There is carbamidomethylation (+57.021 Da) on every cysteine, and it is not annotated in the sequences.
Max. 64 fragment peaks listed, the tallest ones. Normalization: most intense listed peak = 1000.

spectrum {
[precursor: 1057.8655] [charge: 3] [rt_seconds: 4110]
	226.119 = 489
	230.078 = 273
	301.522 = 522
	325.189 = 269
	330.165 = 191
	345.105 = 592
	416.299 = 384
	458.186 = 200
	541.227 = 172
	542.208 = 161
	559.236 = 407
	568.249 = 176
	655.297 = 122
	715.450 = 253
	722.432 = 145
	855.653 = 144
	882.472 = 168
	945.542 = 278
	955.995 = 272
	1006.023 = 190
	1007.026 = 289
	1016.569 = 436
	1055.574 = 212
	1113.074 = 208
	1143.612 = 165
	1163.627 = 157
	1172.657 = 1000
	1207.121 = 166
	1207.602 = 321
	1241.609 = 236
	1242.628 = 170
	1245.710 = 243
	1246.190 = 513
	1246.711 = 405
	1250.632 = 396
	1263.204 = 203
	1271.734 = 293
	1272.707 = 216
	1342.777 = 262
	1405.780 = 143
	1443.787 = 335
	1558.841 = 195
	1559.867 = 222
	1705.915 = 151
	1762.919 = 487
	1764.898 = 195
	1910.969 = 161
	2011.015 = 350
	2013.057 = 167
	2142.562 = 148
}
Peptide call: TIDNDISSTDVTFGFDTAVGVATEALDRLK
Conf.: confident, 99%
Mods: none
Calculated monoisotopic mass: 3170.5619 Da
Mass error: +4.0 ppm
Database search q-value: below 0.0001
Protein: ATP-dependent 6-phosphofructokinase (pfkA, A0ABY6I228)
Protein positions: 125-154
Neutral mass: 3170.575 Da
Residues whose order the peaks leave open: T1-D3, N4-D5, S8-T9, T12-F13, D16-T17, G20-V21, T23-E24, A25-D27, R28-K30
Fragment assignments:
| m/z | ion |
|---|---|
| 1172.657 | y11+ |
| 345.105 | int. DND |
| 1762.919 | y17+ |
| 1016.569 | y9+ |
| 559.236 | b5+ |
| 1250.632 | y24++ |
| 416.299 | y3+ |
| 2011.015 | y19+ |
| 1271.734 | y12+ |
| 945.542 | y8+ |
| 230.078 | int. DN |
| 1342.777 | y13+ |
| 715.450 | y6+ |
| 1241.609 | y24-H2O++ |
| 1055.574 | y20++ |
| 1113.074 | y21++ |
| 458.186 | int. IDND |
| 1558.841 | y15+ |
| 330.165 | b3+ |
| 1006.023 | y19++ |
| 541.227 | b5-H2O+ |
| 1207.121 | y23++ |
| 542.208 | b5-NH3+ |
| 1705.915 | y16+ |
| 655.297 | b6-NH3+ |

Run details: Organism of origin: Streptomyces peucetius subsp. caesius. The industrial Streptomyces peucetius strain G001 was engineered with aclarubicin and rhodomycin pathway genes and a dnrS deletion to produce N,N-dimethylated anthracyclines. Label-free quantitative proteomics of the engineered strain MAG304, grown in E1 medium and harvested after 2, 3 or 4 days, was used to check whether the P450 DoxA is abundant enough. Proteins were cut into peptides with trypsin. The fragmentation method was HCD, and the measurements were made on Q Exactive HF.